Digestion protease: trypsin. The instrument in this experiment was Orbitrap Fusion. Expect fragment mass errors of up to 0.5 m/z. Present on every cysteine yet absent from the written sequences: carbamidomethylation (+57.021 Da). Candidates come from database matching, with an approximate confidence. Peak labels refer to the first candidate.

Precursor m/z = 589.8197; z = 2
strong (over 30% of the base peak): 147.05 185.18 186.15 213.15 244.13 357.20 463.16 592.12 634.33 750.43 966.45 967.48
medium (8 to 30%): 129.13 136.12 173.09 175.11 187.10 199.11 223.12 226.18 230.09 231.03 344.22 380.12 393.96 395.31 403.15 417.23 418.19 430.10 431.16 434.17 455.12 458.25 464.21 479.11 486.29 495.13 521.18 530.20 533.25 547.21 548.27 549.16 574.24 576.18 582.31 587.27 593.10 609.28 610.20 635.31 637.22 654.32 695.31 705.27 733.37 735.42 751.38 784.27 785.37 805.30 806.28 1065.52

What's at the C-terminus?
K, lysine.

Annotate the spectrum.
129.13 (y1-H2O), 136.12 (immonium Y), 147.05 (y1), 185.18 (a2), 213.15 (b2), 226.18 (y2-H2O), 244.13 (y2), 357.20 (y3), 486.29 (y4), 533.25 (y9++), 574.24 (b5-H2O), 587.27 (y5), 592.12 (b5), 593.10 (b5 13C), 733.37 (y6-NH3), 750.43 (y6), 751.38 (y6 13C), 966.45 (y8), 967.48 (y8 13C), 1065.52 (y9)

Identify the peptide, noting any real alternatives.
1. IVSEYTELPK, 0.99

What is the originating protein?
ATP-dependent zinc metalloprotease FtsH (ftsH, Q10ZF7), residues 646 to 655.

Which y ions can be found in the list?
y1, y2, y3, y4, y5, y6, y8 and y9.

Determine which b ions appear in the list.
b2 and b5.